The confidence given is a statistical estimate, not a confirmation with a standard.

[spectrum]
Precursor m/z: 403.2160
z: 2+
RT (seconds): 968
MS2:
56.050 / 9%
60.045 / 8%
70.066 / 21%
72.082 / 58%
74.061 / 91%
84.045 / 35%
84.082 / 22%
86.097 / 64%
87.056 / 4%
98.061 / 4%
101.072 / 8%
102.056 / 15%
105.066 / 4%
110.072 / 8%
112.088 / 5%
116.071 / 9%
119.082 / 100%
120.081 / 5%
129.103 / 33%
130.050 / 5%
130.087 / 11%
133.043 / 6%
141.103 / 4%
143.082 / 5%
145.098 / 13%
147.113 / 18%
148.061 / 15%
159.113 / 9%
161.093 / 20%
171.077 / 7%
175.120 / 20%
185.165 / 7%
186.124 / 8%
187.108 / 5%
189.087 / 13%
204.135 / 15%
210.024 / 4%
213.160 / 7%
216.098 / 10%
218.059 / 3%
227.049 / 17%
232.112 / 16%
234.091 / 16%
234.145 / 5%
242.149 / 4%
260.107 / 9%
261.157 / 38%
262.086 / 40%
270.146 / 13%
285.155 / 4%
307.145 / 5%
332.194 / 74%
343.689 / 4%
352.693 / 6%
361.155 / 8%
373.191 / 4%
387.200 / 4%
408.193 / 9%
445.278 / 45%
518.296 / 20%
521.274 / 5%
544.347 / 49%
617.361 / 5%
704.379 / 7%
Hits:
#1 TC(cam)VIAGGK, probability 99%
PTMs: carbamidomethylation on C2
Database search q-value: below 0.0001
Protein match: AB hydrolase-1 domain-containing protein (FUG_LOCUS542127, A0A2H3GC87)
Residues: 202-209
Organism: Gibberella zeae
Neutral mass: 804.417 Da
Assigned peaks: a1 at 74.061, y4 at 332.194, imm(L/I) at 86.097, imm(V) at 72.082, y6 at 544.347, y5 at 445.278, b2 at 262.086, y3 at 261.157, y1-H2O at 129.103, imm(K-NH3) at 84.082, y1 at 147.113, internal C(cam)V-CO at 232.112, a2 at 234.091, y2 at 204.135, y1-NH3 at 130.087, internal C(cam)V at 260.107, b3 at 361.155, y2-H2O at 186.124, y7 at 704.379, internal VI-CO at 185.165, internal VI at 213.160, y7++ at 352.693, imm(C(cam)) at 133.043, y2-NH3 at 187.108, internal IAG at 242.149, internal C(cam)VI at 373.191

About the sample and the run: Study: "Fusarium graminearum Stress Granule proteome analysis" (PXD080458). The sample analysed here came from Fusarium graminearum. Experimental condition: extract: stress granule-enriched fraction. Proteolysis: trypsin. The measurements were made on Q Exactive.